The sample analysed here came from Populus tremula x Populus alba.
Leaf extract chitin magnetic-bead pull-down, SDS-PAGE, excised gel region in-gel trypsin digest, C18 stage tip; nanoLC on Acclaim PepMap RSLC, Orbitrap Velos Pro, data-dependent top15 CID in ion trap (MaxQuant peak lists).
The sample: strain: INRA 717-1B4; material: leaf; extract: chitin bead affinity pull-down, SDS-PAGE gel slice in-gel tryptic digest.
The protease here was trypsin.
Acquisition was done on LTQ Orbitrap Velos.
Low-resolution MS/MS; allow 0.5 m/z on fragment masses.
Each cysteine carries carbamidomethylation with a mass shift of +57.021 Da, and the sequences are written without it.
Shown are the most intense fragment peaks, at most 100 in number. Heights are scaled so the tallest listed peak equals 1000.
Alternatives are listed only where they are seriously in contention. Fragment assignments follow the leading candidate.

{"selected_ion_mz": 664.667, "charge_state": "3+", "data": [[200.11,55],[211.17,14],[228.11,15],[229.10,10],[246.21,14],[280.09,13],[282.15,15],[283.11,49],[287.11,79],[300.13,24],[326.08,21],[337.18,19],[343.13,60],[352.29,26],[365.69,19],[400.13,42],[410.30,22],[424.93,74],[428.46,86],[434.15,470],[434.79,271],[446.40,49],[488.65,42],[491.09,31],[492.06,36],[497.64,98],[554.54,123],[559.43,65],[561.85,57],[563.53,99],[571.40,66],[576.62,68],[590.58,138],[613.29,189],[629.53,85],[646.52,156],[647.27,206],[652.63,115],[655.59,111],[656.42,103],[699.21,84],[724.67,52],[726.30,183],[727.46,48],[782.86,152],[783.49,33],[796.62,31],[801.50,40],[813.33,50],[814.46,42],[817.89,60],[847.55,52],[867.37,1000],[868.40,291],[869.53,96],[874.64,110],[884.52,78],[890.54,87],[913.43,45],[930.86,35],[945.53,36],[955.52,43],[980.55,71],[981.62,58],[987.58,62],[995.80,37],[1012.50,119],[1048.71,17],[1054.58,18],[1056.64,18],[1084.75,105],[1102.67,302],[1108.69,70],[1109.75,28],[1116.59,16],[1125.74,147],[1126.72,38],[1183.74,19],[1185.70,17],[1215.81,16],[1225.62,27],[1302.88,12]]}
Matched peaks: 200.11 is y2-18, 287.11 is y3-18, 300.13 is b3, 410.30 is b4-18, 434.15 is y8^2 or b9-18^2, 554.54 is b11-18^2 or y10^2, 563.53 is b11^2, 590.58 is y11^2, 613.29 is b6, 647.27 is b13^2, 699.21 is y6, 726.30 is b7, 727.46 is b7 isotope, 782.86 is y15^2, 813.33 is b8, 867.37 is y8, 868.40 is y8 isotope, 884.52 is b9, 890.54 is y17^2, 980.55 is y9, 1012.50 is b10
Possible identities: {"(+27.99)-LASQNALSAQLPAFCSSAK": "90%"}
Modifications: formylation on the N-terminus | Explained intensity: 50% | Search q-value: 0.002 | Precursor neutral mass: 1990.979 Da